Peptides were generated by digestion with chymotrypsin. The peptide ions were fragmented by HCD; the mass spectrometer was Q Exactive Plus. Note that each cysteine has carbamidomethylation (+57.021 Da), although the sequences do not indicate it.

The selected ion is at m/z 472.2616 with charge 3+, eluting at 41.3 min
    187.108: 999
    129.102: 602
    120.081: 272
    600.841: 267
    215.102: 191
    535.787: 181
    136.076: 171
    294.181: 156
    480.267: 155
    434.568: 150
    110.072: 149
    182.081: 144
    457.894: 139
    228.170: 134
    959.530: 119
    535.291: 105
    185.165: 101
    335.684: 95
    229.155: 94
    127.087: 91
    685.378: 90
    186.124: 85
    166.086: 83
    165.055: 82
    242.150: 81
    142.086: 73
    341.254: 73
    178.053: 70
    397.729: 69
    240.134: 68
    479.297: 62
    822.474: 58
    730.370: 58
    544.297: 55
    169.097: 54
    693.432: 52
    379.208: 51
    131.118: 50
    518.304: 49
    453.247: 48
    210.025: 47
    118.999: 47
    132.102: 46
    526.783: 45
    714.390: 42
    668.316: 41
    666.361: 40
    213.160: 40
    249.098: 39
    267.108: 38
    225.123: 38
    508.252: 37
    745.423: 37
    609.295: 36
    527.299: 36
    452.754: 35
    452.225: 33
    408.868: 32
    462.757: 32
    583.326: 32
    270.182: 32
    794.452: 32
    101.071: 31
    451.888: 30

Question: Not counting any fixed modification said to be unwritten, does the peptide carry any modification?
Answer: Modifications to report: none.

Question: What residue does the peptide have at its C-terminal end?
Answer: F (phenylalanine).

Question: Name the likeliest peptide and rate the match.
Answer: DVIQHETIGKKF
Confidence: 99%

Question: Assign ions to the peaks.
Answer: imm. Q 101.071 | imm. H 110.072 | imm. F 120.081 | y1+ 166.086 | internal-VI-CO 185.165 | internal-GK 186.124 | a2+ 187.108 | internal-VI 213.160 | b2+ 215.102 | internal-IQ 242.150 | internal-HE-H2O 249.098 | internal-HE 267.108 | y2+ 294.181 | internal-IQH 379.208 | y4+ 479.297 | y8++ 480.267 | internal-IQHE 508.252 | y9-H2O++ 535.291 | y9-NH3++ 535.787 | y9++ 544.297 | y10++ 600.841 | y6+ 693.432 | y7+ 822.474 | y8+ 959.530

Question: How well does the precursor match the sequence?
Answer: The theoretical value, m/z 472.2611, yields a relative error of +1.0 ppm.

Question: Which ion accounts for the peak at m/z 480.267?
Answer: Ion: y8++. m/z: 480.267. Corresponds to the last 8 residues (HETIGKKF), charge 2+.